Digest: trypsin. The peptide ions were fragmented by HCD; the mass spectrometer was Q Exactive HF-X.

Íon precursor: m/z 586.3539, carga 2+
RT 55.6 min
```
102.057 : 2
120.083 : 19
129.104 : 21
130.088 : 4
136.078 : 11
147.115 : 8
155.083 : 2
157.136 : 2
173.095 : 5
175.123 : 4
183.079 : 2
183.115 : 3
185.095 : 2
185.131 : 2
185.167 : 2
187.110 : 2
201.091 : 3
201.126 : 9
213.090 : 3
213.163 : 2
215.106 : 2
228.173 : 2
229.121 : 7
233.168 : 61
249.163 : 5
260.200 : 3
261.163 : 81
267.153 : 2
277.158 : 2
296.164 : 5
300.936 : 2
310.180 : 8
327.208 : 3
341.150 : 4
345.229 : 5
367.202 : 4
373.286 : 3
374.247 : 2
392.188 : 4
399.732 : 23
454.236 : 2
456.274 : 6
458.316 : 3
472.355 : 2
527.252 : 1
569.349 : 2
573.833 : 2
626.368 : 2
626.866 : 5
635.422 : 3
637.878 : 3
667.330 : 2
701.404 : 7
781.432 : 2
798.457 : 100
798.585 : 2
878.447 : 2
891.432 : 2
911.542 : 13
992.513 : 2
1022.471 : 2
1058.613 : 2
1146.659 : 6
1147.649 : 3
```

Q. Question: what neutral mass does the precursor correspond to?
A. It comes to 1170.693 Da, via (m/z − 1.00728) × 2.

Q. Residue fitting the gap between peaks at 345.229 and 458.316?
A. The step is 113.087; leucine or isoleucine (L/I) has residue mass 113.084 and matches it.

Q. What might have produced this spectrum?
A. LFIPDQIGLR
Est. probability: 99%
Other contenders: none close

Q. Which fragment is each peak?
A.
mz,ion
120.083,imm F
175.123,y1
185.095,int PD-CO
213.090,int PD
233.168,a2
261.163,b2
341.150,int PDQ
345.229,y3
374.247,b3
399.732,y7^2
454.236,int IPDQ
456.274,y8^2
458.316,y4
569.349,y5-NH3
701.404,y6
781.432,y7-NH3
798.457,y7
911.542,y8
1058.613,y9
Likely interfering peptide: EALAVKPADDLYVLIK, charge 3, m/z 586.68; its peaks: y1 147.115, b2 201.091, y2 260.200, y3 373.286, y4 472.355, y5 635.422, y10 1146.659